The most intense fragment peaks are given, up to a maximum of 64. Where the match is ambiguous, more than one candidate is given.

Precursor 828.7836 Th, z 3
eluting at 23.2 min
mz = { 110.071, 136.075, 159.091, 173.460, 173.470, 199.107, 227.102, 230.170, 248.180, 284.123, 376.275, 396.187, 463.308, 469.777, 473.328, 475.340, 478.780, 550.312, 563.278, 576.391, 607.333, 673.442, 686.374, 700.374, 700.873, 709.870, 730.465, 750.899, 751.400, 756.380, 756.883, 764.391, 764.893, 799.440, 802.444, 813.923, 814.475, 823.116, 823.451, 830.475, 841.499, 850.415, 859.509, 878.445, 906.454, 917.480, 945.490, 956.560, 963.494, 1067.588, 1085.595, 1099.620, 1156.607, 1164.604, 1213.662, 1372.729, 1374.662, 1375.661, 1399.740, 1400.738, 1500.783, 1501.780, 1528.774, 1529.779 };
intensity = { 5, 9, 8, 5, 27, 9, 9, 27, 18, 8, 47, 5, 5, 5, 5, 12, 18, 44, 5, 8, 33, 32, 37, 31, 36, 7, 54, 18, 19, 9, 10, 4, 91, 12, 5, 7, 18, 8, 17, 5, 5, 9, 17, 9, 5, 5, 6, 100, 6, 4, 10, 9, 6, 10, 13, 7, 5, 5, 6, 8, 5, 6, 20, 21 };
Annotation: [(376.28, "y1 +K[+229.1629]"), (475.34, "y2 +V"), (576.39, "y3 +T"), (673.44, "y4 +P"), (730.47, "y5 +G"), (859.51, "y6 +E"), (956.56, "y7 +P"), (478.78, "y7++"), (1085.60, "y8 +E"), (1099.62, "b5"), (550.31, "b5++"), (1213.66, "b6 +N"), (607.33, "b6++"), (1399.74, "b7 +W"), (700.37, "b7++"), (1528.77, "b8 +E"), (764.89, "b8++"), (906.45, "b11++ +PEG"), (841.50, "y6-H2O"), (469.78, "y7-H2O++"), (1067.59, "y8-H2O"), (756.38, "b8-NH3++"), (1500.78, "a8"), (823.12, "parent-NH3+++"), (199.11, "internal PT"), (227.10, "internal EP"), (284.12, "internal PEG"), (136.08, "Y immonium"), (159.09, "W immonium"), (230.17, "whole tag"), (700.87, "b7++ isotope"), (756.88, "b8-NH3++ isotope"), (823.45, "parent-NH3+++ isotope"), (1400.74, "b7 isotope"), (1501.78, "a8 isotope"), (1529.78, "b8 isotope")]
Peptide: [+229.1629]-SK[+229.1629]FYDNWEPEGPTVK[+229.1629] (almost certain)
Modifications: a TMT 6/10/11-plex tag on the N-terminus, a TMT 6/10/11-plex tag on K2 and a TMT 6/10/11-plex tag on K15
Chemical formula: C107[13C]12H177N22[15N]3O32
Monoisotopic mass: 2483.3305 Da
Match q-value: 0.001
Protein: 4-aminobutyrate aminotransferase (CTHT_0025770, G0S677)
Measured neutral mass: 2483.329 Da
Peptide ends: one end was not made by the enzyme
Stretches of unproven order: S1-D5

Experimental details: Species of origin: Thermochaetoides thermophila. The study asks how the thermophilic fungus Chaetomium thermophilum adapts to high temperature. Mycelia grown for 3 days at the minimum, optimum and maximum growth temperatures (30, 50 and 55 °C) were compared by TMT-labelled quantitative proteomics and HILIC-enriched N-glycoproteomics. The sample: strain: CGMCC 3.17990; material: mycelium; medium: CCM medium; time: 3 days growth; temperature: 30, 50 and 55 °C mixed in one TMT set; fraction: 3. Enzyme: trypsin. For these measurements the instrument was Q Exactive Plus and fragmentation was done by HCD.